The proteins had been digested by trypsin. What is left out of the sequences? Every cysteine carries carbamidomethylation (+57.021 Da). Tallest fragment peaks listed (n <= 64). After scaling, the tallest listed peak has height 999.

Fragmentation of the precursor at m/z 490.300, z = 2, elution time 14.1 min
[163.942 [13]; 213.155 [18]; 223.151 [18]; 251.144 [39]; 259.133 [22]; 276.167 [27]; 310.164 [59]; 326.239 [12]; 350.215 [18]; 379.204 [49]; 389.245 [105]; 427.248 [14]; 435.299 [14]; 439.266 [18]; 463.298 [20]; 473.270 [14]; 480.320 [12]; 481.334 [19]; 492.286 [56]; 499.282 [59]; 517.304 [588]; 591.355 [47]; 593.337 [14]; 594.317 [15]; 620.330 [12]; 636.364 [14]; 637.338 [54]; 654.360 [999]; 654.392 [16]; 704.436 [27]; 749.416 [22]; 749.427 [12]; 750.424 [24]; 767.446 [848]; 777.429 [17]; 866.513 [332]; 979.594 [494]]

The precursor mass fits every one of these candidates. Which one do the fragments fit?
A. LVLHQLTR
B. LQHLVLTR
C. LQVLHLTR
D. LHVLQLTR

A; LVLHQLTR.

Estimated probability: 0.99
Peak labels: 276.167 -> y2, 389.245 -> y3, 517.304 -> y4, 654.360 -> y5, 767.446 -> y6, 866.513 -> y7, 213.155 -> b2, 326.239 -> b3, 463.298 -> b4, 591.355 -> b5, 704.436 -> b6, 259.133 -> y2-NH3, 637.338 -> y5-NH3, 749.427 -> y6-H2O, 750.424 -> y6-NH3, 223.151 -> b4-H2O 2+, 979.594 -> prec, 350.215 -> int(VLH), 379.204 -> int(LHQ), 492.286 -> int(LHQL)